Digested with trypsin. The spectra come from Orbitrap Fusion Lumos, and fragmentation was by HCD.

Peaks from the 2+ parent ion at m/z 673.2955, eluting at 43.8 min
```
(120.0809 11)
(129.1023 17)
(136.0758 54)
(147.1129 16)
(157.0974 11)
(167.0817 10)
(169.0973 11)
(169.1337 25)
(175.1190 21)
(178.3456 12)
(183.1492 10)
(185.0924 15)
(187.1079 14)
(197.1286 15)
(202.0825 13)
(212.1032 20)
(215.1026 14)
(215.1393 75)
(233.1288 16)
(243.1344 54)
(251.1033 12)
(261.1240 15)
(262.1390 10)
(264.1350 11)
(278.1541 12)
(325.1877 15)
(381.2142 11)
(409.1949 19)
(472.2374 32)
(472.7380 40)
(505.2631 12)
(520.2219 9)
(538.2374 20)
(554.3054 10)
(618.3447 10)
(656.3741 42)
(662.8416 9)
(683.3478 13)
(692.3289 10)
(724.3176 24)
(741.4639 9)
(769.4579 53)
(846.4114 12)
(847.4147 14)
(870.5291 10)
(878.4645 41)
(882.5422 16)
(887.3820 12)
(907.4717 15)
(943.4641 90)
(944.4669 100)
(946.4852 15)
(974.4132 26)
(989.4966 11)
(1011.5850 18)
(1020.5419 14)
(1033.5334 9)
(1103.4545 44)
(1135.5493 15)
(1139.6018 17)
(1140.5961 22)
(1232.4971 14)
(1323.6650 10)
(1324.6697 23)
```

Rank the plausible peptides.
LEESYWEMMK, probability 0.99

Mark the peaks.
215.1393 a(2), 243.1344 b(2), 136.0758 imm(Y), 1103.4545 y(8), 974.4132 y(7), 724.3176 y(5), 538.2374 y(4), 409.1949 y(3), 129.1023 y(1)-H2O, 147.1129 y(1), 261.1240 y(2)-NH3, 1232.4971 y(9), 887.3820 y(6), 278.1541 y(2), 520.2219 y(4)-H2O